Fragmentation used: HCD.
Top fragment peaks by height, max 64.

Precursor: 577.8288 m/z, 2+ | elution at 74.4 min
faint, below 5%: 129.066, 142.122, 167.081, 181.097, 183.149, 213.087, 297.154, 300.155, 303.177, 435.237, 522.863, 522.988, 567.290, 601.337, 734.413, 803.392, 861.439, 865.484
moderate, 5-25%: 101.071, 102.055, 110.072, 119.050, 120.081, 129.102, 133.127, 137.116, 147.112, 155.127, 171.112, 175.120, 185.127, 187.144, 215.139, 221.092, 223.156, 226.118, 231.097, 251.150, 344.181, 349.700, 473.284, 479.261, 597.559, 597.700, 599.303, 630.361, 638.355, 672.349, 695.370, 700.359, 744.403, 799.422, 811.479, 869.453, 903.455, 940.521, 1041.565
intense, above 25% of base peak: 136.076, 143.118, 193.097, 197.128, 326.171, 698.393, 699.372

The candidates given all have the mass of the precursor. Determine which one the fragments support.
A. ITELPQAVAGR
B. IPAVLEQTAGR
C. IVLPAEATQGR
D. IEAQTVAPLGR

A

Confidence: 99%
Ion assignments: 175.120 is y1, 303.177 is y3, 473.284 is y5, 601.337 is y6, 698.393 is y7, 349.700 is y7^2, 811.479 is y8, 940.521 is y9, 1041.565 is y10, 215.139 is b2, 344.181 is b3, 197.128 is b2-H2O, 326.171 is b3-H2O, 187.144 is a2, 297.154 is internal PQA, 101.071 is imm Q, 102.055 is imm E